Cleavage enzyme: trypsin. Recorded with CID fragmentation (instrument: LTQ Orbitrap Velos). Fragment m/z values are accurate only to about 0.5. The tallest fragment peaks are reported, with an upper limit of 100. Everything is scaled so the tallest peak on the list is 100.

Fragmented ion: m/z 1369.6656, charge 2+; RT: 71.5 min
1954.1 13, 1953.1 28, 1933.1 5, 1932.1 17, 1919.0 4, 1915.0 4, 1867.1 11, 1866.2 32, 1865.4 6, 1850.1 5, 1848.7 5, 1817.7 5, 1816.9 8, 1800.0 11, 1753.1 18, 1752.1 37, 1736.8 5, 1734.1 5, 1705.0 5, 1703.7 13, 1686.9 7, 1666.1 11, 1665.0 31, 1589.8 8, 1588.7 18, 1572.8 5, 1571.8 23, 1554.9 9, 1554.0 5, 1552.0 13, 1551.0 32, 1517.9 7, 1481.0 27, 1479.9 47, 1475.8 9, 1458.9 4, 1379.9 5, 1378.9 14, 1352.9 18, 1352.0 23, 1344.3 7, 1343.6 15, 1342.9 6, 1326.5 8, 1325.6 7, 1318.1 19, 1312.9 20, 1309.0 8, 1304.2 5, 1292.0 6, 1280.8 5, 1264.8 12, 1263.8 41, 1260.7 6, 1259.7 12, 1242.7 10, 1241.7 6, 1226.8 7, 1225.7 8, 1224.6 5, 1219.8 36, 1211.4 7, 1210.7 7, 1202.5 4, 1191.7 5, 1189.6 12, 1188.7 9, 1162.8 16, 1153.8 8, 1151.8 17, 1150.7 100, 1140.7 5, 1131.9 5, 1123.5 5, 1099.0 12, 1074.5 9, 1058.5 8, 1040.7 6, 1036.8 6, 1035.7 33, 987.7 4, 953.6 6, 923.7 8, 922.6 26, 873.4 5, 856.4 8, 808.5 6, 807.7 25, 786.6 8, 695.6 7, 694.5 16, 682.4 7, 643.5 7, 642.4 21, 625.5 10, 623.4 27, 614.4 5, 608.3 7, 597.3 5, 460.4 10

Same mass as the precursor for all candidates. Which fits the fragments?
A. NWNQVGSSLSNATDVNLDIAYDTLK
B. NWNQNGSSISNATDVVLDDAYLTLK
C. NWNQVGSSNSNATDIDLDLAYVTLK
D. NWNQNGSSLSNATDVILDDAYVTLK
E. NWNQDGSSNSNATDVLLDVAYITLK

Chosen: C (NWNQVGSSNSNATDIDLDLAYVTLK).

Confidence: very strong
Labelled peaks:
m/z 460.4: y4
m/z 614.4: a5
m/z 623.4: y5
m/z 625.5: b5-NH3
m/z 642.4: b5
m/z 643.5: b5 iso1
m/z 682.4: b6-NH3
m/z 694.5: y6
m/z 695.6: y6 iso1
m/z 786.6: b7
m/z 807.7: y7
m/z 808.5: y7 iso1
m/z 856.4: b8-NH3
m/z 873.4: b8
m/z 922.6: y8
m/z 923.7: y8 iso1
m/z 1035.7: y9
m/z 1036.8: y9 iso1
m/z 1074.5: b10
m/z 1099.0: y21^2
m/z 1150.7: y10
m/z 1151.8: y10 iso1
m/z 1162.8: y22^2
m/z 1188.7: b11
m/z 1219.8: y23^2
m/z 1241.7: b12-H2O
m/z 1242.7: b12-NH3
m/z 1259.7: b12
m/z 1260.7: b12 iso1
m/z 1263.8: y11
m/z 1264.8: y11 iso1
m/z 1312.9: y24^2
m/z 1343.6: b13-NH3
m/z 1378.9: y12
m/z 1379.9: y12 iso1
m/z 1475.8: b14
m/z 1479.9: y13
m/z 1481.0: y13 iso1
m/z 1551.0: y14
m/z 1552.0: y14 iso1
m/z 1571.8: b15-NH3
m/z 1572.8: b15-NH3 iso1
m/z 1588.7: b15
m/z 1589.8: b15 iso1
m/z 1665.0: y15
m/z 1666.1: y15 iso1
m/z 1686.9: b16-NH3
m/z 1703.7: b16
m/z 1734.1: y16-H2O
m/z 1752.1: y16
m/z 1753.1: y16 iso1
m/z 1816.9: b17
m/z 1866.2: y17
m/z 1867.1: y17 iso1
m/z 1915.0: b18-NH3
m/z 1953.1: y18
m/z 1954.1: y18 iso1